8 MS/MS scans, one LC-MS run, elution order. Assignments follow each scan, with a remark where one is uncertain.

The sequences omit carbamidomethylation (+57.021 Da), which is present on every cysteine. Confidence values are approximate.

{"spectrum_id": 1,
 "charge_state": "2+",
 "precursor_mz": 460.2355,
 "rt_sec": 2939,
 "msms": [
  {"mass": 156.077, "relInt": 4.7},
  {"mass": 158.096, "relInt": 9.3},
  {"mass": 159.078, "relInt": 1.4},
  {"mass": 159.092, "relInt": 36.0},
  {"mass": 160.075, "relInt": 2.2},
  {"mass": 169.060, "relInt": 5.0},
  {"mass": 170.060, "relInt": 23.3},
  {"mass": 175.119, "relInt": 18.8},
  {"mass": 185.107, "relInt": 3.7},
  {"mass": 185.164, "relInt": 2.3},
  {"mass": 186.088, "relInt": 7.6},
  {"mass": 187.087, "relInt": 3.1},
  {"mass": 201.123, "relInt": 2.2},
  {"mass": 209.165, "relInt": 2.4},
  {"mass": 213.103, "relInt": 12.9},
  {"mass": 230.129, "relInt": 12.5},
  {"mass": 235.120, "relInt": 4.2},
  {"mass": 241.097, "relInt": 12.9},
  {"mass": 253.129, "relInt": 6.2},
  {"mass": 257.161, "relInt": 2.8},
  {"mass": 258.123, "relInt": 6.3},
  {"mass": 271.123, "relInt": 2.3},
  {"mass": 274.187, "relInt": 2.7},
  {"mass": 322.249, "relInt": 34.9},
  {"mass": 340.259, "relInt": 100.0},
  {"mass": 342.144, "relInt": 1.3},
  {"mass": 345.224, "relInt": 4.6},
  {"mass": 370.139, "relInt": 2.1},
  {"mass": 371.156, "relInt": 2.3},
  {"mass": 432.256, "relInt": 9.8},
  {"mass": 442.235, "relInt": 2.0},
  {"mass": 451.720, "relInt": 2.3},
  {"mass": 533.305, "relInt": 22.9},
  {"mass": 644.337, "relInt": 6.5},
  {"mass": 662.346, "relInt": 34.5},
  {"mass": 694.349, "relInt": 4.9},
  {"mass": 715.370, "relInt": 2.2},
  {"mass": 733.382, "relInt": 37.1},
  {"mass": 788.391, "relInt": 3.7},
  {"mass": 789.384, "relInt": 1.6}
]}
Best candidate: WAETSAVR
Conf.: confident, 99%
Elemental formula: C40H62N12O13 | Calculated monoisotopic mass: 918.4559 Da | Intensity explained: 44% | Measured neutral mass: 918.456 Da | Residues whose order the peaks leave open: none
Fragment ions: internal-SA = 159.078, imm. W = 159.092, y1+ = 175.119, a2+ = 230.129, y2-NH3+ = 257.161, b2+ = 258.123, y2+ = 274.187, y3+ = 345.224, y4+ = 432.256, p-NH3++ = 451.720, y5+ = 533.305, y6-H2O+ = 644.337, y6+ = 662.346, y7-H2O+ = 715.370, y7+ = 733.382

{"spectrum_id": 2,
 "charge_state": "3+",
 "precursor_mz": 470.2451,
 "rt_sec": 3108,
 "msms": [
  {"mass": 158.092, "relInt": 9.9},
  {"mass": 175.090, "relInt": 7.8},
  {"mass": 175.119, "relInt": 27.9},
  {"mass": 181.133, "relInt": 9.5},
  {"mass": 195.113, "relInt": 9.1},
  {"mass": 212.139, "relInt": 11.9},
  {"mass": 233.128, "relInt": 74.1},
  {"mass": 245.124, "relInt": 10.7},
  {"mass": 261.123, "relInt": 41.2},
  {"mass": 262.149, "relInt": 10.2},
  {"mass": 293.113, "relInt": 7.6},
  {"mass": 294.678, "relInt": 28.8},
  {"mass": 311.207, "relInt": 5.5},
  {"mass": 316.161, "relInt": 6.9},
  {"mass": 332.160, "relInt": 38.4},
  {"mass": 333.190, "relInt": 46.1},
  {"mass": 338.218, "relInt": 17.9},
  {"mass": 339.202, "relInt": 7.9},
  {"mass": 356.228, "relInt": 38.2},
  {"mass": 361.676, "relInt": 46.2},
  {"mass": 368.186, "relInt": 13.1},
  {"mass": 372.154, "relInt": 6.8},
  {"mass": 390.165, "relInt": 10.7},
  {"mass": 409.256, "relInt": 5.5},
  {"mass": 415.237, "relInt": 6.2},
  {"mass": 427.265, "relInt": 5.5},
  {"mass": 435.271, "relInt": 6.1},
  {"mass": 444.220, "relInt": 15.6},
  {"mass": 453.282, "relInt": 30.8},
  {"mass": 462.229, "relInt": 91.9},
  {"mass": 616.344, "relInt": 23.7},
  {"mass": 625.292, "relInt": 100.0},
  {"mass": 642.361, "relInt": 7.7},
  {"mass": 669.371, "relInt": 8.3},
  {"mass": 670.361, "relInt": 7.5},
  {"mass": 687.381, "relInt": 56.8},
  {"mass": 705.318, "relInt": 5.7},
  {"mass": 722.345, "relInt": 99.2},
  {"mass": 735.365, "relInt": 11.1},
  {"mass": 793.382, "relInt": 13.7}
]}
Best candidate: KVQPYAPYEASR
Conf.: confident, 99%
Elemental formula: C64H97N17O19 | Calculated monoisotopic mass: 1407.7147 Da | Intensity explained: 87% | Measured neutral mass: 1407.713 Da | Residues whose order the peaks leave open: K1-Q3
Fragment ions: y1-NH3+ = 158.092, y1+ = 175.119, internal-PY-CO = 233.128, y2-NH3+ = 245.124, internal-PY = 261.123, y2+ = 262.149, internal-YE = 293.113, y3-NH3+ = 316.161, internal-PYA = 332.160, y3+ = 333.190, b3-H2O+ = 338.218, b3-NH3+ = 339.202, b3+ = 356.228, y6++ = 361.676, internal-PYE-H2O = 372.154, internal-PYE = 390.165, b4-H2O+ = 435.271, y4-H2O+ = 444.220, b4+ = 453.282, y4+ = 462.229, b5+ = 616.344, y5+ = 625.292, b6-H2O+ = 669.371, b6+ = 687.381, y6-NH3+ = 705.318, y6+ = 722.345, y7+ = 793.382

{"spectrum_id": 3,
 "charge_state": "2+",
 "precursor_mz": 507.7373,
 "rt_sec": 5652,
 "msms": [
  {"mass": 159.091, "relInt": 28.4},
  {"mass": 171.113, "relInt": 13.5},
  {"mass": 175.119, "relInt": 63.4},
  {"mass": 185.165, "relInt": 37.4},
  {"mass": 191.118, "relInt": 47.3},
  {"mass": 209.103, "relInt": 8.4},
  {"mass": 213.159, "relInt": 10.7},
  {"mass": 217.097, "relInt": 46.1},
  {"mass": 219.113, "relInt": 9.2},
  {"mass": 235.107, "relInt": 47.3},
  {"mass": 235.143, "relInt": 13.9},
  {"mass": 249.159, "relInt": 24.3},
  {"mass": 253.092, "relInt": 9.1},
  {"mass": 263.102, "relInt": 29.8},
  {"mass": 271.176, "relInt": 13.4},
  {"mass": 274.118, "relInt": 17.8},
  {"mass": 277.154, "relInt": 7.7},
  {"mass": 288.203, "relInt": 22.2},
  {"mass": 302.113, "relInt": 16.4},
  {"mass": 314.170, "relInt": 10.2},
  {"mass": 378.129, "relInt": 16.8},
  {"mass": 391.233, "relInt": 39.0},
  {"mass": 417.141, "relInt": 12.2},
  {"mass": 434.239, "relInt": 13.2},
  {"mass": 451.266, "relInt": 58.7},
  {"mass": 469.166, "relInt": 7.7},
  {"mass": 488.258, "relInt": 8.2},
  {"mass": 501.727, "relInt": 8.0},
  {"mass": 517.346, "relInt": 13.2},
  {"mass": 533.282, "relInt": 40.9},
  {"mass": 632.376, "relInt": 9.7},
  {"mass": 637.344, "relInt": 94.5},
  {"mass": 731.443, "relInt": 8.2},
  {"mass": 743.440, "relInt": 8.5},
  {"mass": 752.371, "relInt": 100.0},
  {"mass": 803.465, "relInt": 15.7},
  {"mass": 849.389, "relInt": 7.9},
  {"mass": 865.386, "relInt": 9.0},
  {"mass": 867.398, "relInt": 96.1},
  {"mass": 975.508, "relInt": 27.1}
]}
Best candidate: FDDWYLR
Conf.: confident, 99%
Elemental formula: C49H63N11O13 | Calculated monoisotopic mass: 1013.4607 Da | Intensity explained: 63% | Measured neutral mass: 1013.460 Da | Residues whose order the peaks leave open: none
Fragment ions: imm. W = 159.091, y1+ = 175.119, a2+ = 235.107, internal-YL-CO = 249.159, b2+ = 263.102, y2-NH3+ = 271.176, internal-DW-CO = 274.118, internal-YL = 277.154, y2+ = 288.203, internal-DW = 302.113, b3+ = 378.129, internal-DDW = 417.141, y3-NH3+ = 434.239, y3+ = 451.266, y4+ = 637.344, y5+ = 752.371, y6-H2O+ = 849.389, y6+ = 867.398
Another precursor seems to contribute: GIVYIDEVDKITR (3+), giving b2+ = 171.113, y4+ = 517.346, y5+ = 632.376, y6+ = 731.443, y8+ = 975.508

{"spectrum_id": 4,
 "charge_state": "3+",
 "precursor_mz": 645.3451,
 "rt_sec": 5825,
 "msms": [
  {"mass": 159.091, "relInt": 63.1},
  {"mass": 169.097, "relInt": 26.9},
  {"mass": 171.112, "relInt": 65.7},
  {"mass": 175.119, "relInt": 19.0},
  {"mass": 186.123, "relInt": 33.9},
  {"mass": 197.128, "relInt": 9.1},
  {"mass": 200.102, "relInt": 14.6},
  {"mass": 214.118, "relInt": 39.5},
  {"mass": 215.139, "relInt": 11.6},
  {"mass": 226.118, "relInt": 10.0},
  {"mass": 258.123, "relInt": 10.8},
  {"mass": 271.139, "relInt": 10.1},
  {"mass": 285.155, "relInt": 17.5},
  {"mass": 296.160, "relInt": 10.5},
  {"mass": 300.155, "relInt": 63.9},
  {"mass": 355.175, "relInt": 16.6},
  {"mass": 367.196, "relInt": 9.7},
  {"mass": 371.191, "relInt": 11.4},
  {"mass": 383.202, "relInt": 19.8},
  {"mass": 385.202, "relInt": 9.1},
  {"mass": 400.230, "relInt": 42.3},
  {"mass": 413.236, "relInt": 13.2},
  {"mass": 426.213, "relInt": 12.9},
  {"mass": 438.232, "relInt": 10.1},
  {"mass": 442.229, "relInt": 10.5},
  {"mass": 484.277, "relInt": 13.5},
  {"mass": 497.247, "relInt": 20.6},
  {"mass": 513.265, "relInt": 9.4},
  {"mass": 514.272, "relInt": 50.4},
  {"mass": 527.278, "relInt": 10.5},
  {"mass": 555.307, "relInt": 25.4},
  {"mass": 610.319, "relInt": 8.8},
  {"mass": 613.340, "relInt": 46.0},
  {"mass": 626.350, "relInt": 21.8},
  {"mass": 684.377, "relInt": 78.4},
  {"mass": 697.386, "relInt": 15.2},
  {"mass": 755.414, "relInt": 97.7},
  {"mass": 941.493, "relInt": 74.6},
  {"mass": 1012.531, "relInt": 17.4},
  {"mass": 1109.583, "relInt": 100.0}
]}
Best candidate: AVEIAAAAQPAWAAVNPQR
Conf.: confident, 99%
Elemental formula: C86H136N26O25 | Calculated monoisotopic mass: 1933.0170 Da | Intensity explained: 90% | Measured neutral mass: 1933.013 Da | Residues whose order the peaks leave open: A1-V2, P17-Q18
Fragment ions: imm. W = 159.091, internal-PA = 169.097, b2+ = 171.112, y1+ = 175.119, internal-VN-CO = 186.123, internal-AQ = 200.102, internal-VN = 214.118, internal-QP = 226.118, internal-AW = 258.123, internal-AAQ = 271.139, internal-AVN = 285.155, b3+ = 300.155, internal-PAW = 355.175, y3-NH3+ = 383.202, y3+ = 400.230, b4+ = 413.236, internal-PAWA = 426.213, b5+ = 484.277, y4-NH3+ = 497.247, y4+ = 514.272, b6+ = 555.307, y5+ = 613.340, b7+ = 626.350, y6+ = 684.377, b8+ = 697.386, y7+ = 755.414, y8+ = 941.493, y9+ = 1012.531, y10+ = 1109.583

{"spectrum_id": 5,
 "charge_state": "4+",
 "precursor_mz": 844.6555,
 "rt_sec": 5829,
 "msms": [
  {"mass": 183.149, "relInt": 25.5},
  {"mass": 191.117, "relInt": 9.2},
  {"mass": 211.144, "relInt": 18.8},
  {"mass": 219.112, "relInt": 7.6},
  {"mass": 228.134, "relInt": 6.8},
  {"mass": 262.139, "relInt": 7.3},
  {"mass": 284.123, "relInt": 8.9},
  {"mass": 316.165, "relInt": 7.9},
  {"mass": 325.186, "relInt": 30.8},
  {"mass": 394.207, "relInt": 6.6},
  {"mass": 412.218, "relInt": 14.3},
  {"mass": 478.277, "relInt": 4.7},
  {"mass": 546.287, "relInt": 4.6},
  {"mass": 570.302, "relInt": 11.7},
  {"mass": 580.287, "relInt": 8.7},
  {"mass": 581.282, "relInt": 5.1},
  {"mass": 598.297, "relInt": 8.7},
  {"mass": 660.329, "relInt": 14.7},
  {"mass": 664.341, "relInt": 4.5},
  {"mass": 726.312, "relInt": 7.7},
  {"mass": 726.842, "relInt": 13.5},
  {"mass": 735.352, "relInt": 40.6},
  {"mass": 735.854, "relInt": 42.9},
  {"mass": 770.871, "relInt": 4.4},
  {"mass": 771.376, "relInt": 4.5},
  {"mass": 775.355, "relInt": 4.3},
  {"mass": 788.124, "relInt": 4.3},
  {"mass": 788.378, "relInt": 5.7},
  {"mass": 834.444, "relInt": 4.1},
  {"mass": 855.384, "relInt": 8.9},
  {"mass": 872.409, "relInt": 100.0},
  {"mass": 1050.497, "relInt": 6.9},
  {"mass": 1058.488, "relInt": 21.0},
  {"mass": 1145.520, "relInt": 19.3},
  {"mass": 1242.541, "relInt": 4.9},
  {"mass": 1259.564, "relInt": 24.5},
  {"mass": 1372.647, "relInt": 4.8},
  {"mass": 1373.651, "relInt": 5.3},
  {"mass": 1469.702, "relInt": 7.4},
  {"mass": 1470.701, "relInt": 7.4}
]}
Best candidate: INPGEVGYINAHGTGTAANDKTECAAVADVFGR
Conf.: tentative, 60%
Measured neutral mass: 3374.593 Da
Fragment ions: b2+ = 228.134, b3+ = 325.186, y4+ = 478.277, y6+ = 664.341, y8+ = 834.444
Another precursor seems to contribute: FAPLNSWPDNGNLDK (2+), giving b2+ = 219.112, y2+ = 262.139, b3+ = 316.165, y5+ = 546.287, y6+ = 660.329, y7+ = 775.355, y8+ = 872.409, y9+ = 1058.488, y10+ = 1145.520, y11+ = 1259.564, y12+ = 1372.647, y13+ = 1469.702

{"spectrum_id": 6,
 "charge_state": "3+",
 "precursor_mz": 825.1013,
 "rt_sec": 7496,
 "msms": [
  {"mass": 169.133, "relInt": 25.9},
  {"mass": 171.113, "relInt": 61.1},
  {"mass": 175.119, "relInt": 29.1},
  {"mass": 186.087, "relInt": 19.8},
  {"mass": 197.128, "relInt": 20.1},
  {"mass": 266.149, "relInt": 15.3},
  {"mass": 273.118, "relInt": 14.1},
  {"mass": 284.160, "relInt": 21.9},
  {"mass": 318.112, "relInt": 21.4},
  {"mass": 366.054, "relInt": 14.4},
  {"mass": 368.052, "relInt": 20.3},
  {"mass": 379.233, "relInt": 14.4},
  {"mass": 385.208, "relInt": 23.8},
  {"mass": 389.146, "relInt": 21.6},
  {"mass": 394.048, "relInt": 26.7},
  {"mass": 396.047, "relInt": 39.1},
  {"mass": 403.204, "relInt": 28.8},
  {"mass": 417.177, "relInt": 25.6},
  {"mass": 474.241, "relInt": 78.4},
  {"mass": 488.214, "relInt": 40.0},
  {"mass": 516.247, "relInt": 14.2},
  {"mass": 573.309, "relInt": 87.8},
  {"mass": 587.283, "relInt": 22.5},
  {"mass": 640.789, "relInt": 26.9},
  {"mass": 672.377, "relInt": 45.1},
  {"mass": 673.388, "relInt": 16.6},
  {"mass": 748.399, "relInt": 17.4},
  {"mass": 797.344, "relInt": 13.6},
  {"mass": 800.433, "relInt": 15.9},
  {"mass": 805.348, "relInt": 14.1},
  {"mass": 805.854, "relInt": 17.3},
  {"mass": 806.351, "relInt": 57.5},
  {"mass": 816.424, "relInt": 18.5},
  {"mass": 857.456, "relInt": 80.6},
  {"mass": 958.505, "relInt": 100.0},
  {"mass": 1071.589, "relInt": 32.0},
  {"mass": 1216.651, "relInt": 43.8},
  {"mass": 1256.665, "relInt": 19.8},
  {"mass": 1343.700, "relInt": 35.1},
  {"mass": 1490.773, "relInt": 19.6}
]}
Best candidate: AVVDMAPVSLFSGQLTGQVVANNR
Conf.: confident, 99%
Elemental formula: C107H177N31O34S | Calculated monoisotopic mass: 2472.2795 Da | Intensity explained: 68% | Measured neutral mass: 2472.282 Da | Residues whose order the peaks leave open: A1-V2, V3-D4, P7-L10, G13-Q14
Fragment ions: internal-PV-CO = 169.133, b2+ = 171.113, y1+ = 175.119, internal-GQ = 186.087, internal-PV = 197.128, internal-PVS-H2O = 266.149, internal-SGQ = 273.118, internal-PVS = 284.160, internal-DMA = 318.112, b4+ = 385.208, y3+ = 403.204, internal-VDMA = 417.177, y4+ = 474.241, b5+ = 516.247, y5+ = 573.309, b6+ = 587.283, y6+ = 672.377, y7+ = 800.433, y8+ = 857.456, y9+ = 958.505, y10+ = 1071.589, y12+ = 1256.665, y13+ = 1343.700, y14+ = 1490.773

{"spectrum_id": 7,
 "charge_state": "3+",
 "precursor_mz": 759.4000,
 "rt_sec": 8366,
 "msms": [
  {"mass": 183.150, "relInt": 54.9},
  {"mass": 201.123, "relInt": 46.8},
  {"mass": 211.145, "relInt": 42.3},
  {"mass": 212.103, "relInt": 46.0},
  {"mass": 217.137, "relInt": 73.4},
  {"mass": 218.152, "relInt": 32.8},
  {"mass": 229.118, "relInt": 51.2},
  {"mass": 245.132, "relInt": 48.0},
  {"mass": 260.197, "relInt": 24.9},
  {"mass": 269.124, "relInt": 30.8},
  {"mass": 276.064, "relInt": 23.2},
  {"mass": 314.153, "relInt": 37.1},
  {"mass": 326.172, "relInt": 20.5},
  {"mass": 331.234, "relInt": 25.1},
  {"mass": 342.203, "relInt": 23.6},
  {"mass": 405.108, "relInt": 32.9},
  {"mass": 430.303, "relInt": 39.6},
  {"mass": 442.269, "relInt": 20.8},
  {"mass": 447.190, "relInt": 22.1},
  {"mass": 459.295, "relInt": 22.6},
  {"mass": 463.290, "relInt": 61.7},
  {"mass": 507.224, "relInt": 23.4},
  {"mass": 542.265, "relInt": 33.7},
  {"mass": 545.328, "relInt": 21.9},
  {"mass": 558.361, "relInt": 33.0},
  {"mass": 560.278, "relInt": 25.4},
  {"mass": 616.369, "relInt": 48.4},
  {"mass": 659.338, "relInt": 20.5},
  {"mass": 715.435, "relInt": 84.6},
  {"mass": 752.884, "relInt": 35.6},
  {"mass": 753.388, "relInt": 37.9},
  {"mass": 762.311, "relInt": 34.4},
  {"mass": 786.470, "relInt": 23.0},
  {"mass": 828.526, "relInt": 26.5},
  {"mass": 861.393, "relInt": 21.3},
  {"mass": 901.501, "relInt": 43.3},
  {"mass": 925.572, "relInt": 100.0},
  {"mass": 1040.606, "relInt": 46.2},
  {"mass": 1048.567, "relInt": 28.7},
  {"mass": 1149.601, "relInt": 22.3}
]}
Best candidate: LSMIDLVPNGSTFDEVVQLAK
Conf.: confident, 98%
Elemental formula: C101H166N24O33S | Calculated monoisotopic mass: 2275.1770 Da | Intensity explained: 37% | Measured neutral mass: 2275.178 Da | Residues whose order the peaks leave open: L1-S2, M3-D5, L6-V7, P8-S11, E15-V16, A20-K21
Fragment ions: b2+ = 201.123, y2+ = 218.152, internal-PNG = 269.124, b3-H2O+ = 314.153, y3+ = 331.234, internal-IDL = 342.203, y4-NH3+ = 442.269, internal-SMID = 447.190, y4+ = 459.295, b5-H2O+ = 542.265, y5+ = 558.361, b5+ = 560.278, y14++ = 752.884, p-H2O+++ = 753.388, y7+ = 786.470, y8+ = 901.501, y9+ = 1048.567, y10+ = 1149.601

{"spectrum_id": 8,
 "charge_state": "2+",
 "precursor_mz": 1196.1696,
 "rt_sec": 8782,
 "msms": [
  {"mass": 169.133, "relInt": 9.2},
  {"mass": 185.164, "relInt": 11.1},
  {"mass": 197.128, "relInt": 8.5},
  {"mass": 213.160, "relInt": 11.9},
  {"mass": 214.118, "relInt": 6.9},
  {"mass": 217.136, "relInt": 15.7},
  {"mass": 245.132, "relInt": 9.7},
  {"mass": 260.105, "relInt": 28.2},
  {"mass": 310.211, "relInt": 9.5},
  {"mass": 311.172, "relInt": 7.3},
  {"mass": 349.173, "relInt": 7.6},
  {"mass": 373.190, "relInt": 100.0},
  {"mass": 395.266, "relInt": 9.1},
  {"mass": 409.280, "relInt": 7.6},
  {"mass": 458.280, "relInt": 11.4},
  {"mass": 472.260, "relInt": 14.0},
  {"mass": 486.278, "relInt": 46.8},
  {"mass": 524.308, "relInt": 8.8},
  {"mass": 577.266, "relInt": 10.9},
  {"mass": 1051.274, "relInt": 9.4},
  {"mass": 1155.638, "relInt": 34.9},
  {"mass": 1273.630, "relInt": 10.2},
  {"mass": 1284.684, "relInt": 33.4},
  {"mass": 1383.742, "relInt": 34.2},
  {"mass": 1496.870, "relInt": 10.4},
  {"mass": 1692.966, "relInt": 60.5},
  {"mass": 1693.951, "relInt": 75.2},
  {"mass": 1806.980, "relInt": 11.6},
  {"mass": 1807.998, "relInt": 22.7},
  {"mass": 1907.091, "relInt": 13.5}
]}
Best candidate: IMQIVNPVIVEPLLAEWAEVK
Conf.: fairly confident, 90%
Elemental formula: C112H183N25O30S | Calculated monoisotopic mass: 2390.3283 Da | Intensity explained: 79% | Measured neutral mass: 2390.325 Da | Residues whose order the peaks leave open: I1-M2, P7-I9, P12-K21
Fragment ions: internal-PV-CO = 169.133, internal-IV-CO = 185.164, internal-PV = 197.128, internal-IV = 213.160, internal-VN = 214.118, a2+ = 217.136, b2+ = 245.132, internal-MQ = 260.105, internal-PVI = 310.211, internal-VNP = 311.172, b3+ = 373.190, internal-PLLA = 395.266, internal-PVIV = 409.280, a4+ = 458.280, internal-MQIV = 472.260, b4+ = 486.278, internal-PLLAE = 524.308, y10+ = 1155.638, y11+ = 1284.684, y12+ = 1383.742, y15+ = 1692.966, y16+ = 1806.980, y16+ M+1 = 1807.998

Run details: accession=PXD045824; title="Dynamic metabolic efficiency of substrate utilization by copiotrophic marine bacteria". The study covers Alteromonas macleodii and Ruegeria pomeroyi DSS-3. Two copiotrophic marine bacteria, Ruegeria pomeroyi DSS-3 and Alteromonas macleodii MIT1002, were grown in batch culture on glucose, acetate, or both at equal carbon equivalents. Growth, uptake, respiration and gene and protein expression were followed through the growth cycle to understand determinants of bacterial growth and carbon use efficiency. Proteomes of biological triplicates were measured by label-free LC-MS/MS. The peptides result from digestion with trypsin. MS/MS acquired on Orbitrap Fusion.